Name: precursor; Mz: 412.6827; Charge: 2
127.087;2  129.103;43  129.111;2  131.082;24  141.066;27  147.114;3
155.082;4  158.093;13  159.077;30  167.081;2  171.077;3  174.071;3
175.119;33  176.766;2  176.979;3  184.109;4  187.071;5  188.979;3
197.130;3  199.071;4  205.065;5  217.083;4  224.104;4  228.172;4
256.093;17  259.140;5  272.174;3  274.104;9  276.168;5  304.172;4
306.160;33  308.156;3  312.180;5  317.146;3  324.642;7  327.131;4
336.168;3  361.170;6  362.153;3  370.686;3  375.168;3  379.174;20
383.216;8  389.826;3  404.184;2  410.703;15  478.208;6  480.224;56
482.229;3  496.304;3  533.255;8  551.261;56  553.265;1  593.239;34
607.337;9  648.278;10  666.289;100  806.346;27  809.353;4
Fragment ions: 175.119 y1+ +R | 276.168 y2+ +T | 379.174 y3+ +C | 480.224 y4+ +T | 551.261 y5+ +A | 666.289 y6+ +D | 159.077 b2+ +GT | 274.104 b3+ +D | 158.093 y1-NH3+ | 259.140 y2-NH3+ | 361.170 y3-H2O+ | 362.153 y3-NH3+ | 533.255 y5-H2O+ | 648.278 y6-H2O+ | 324.642 y6-H2O++ | 375.168 y7-H2O++ | 141.066 b2-H2O+ | 256.093 b3-H2O+ | 327.131 b4-H2O+ | 131.082 a2+ | 187.071 int DA | 199.071 int TD-H2O | 205.065 int TC | 217.083 int TD
Rank 1: GTDATCTR
Probability: 99%
Molecular formula: C30H53N11O14S; Precursor error: +1.7 ppm; Share of listed intensity explained: 64%; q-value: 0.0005; Order not fixed by the main ion series: G1-T2

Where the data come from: Digestion: trypsin. Acquired on Q Exactive.